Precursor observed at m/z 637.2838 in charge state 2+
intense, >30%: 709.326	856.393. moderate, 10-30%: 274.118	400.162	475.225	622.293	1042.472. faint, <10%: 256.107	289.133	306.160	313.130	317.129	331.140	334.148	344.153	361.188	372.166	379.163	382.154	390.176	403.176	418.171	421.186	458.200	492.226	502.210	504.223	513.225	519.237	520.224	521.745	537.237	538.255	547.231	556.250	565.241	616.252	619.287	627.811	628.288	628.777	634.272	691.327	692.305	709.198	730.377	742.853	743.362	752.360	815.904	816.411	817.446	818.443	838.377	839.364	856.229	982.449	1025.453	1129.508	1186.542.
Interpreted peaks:
- 475.225: y4
- 622.293: y5
- 709.326: y6
- 856.393: y7
- 1042.472: y8
- 521.745: y8++
- 1129.508: y9
- 418.171: b4
- 565.241: b5
- 344.153: y3-NH3
- 458.200: y4-NH3
- 692.305: y6-NH3
- 838.377: y7-H2O
- 839.364: y7-NH3
- 1025.453: y8-NH3
- 513.225: y8-NH3++
- 556.250: y9-H2O++
- 400.162: b4-H2O
- 547.231: b5-H2O
- 390.176: a4
- 256.107: int. SW-H2O
- 274.118: int. SW
- 313.130: int. GSW-H2O
- 331.140: int. GSW
- 403.176: int. SWF-H2O
- 421.186: int. SWF
Call: SGSWFSFNGER
Confidence: 0.99
Close rivals: none close
Modified residues: none | Monoisotopic mass: 1272.5523 Da | Intensity explained: 83% | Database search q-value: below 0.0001

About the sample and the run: Sample species: Myxococcus xanthus DK 1622. Recorded for this sample: strain: DK1622 background; material: cells. Proteolysis was carried out with trypsin. MS instrument: Orbitrap Exploris 480 | fragmentation: HCD.